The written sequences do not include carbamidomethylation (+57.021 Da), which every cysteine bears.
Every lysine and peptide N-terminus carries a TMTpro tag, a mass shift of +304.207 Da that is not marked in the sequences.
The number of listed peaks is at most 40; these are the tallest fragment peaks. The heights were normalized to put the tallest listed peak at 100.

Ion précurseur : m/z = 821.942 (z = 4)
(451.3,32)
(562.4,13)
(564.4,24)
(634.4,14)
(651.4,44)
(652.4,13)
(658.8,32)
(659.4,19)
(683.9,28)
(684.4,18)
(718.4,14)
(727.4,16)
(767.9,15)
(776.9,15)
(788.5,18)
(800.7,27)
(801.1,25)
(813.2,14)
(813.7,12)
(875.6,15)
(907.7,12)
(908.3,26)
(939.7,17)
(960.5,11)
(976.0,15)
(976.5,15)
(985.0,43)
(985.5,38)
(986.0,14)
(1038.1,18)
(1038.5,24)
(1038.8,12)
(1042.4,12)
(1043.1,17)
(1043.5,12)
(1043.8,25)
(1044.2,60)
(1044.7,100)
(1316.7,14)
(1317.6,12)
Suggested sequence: AGKEESGVSVSNSQPTNESHSIK
Estimated confidence: 0.99
Theoretical neutral mass: 3283.7466 Da
Intensity explained: 41%
Cleavages seen: 11 of 22
Protein: Equilibrative nucleoside transporter 1 (SLC29A1, Q99808)
Protein's organism: Homo sapiens
Order taken from the database: A1-E5, G7-V8, S11-Q14, P15-E18
Interpreted peaks: [(451.3, "y1 +K"), (564.4, "y2 +I"), (651.4, "y3 +S"), (788.5, "y4 +H"), (875.6, "y5 +S"), (1316.7, "y9"), (658.8, "y9(2+)"), (960.5, "y15(2+)"), (1038.5, "y17(2+) +GV"), (562.4, "b5(2+)"), (683.9, "b8(2+) +SGV"), (727.4, "b9(2+) +S"), (776.9, "b10(2+) +V"), (985.0, "b14(2+)"), (976.0, "b14-18(2+)"), (634.4, "y3-17 or b7(2+)"), (652.4, "y3+i")]

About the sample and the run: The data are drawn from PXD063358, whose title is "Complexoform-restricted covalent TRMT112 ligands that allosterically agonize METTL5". This one is from Homo sapiens. Sample conditions: strain: Ramos; material: cells; extract: streptavidin enrichment of probe-labelled proteins (protein-directed ABPP); method: TMT multiplex, MS3, Orbitrap; multiplexed conditions: DMSO or competitors FWG-1A, FWG-1B, FWG-2A, FWG-2B (50 µM, 3 h) followed by alkyne probes FWG-3A, FWG-3B, FWG-4A, FWG-4B (10 µM, 1 h); fraction: 07. Protease used: trypsin. Fragmentation by CID. Fragment tolerance: 0.5 m/z.